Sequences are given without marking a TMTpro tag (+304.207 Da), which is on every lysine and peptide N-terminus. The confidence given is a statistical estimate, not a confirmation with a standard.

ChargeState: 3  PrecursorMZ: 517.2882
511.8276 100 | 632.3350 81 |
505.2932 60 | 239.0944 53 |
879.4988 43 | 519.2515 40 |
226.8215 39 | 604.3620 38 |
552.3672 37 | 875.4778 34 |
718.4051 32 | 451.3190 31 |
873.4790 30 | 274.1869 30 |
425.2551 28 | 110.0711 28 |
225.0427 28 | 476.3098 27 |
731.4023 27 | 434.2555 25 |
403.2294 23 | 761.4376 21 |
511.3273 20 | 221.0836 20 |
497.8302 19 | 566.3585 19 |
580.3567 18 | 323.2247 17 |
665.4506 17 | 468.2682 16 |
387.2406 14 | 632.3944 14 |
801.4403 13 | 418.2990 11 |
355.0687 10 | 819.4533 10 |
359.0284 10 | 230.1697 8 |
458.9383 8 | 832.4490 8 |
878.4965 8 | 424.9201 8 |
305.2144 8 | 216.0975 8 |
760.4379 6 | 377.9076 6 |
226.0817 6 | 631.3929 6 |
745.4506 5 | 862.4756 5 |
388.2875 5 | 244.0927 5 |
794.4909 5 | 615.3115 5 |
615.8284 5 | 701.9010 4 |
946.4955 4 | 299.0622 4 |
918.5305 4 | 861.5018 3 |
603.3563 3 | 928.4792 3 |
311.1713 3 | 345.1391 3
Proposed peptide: EAVNTVITNER, 99%
Mods: only the fixed ones | Chemical formula: C59[13C]7H113N17[15N]2O23 | Calculated mass: 1548.8432 Da | Error: -0.3 ppm | Backbone bonds with an ion: 7 of 10 | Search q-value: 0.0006 | Source protein: Sensory/regulatory protein RpfC (Bd3430, Q6MHV5) | Residues: 156-166 | Protein's organism: Bdellovibrio bacteriovorus | Precursor neutral mass: 1548.843 Da
Peaks accounted for: {"y5": 632.3350, "b2": 505.2932, "y4": 519.2515, "b3": 604.3620, "b4": 718.4051, "y6": 731.4023, "b1": 434.2555, "b5-H2O": 801.4403, "b5": 819.4533, "y7": 832.4490, "whole tag": 305.2144, "y5-NH3": 615.3115, "y8": 946.4955, "y8-H2O": 928.4792, "internal-TNE": 345.1391}

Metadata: Organism of origin: Bdellovibrio bacteriovorus HD100. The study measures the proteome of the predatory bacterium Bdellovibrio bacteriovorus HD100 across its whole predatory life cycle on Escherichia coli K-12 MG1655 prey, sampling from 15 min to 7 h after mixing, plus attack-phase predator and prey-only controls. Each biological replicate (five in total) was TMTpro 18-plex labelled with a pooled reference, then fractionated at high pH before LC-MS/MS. The sample: strain: HD100 and K-12 MG1655; material: cell pellet; genotype: wild type; medium: Ca/HEPES buffer. The protease used was trypsin. Tandem mass spectra were obtained on Orbitrap Fusion Lumos.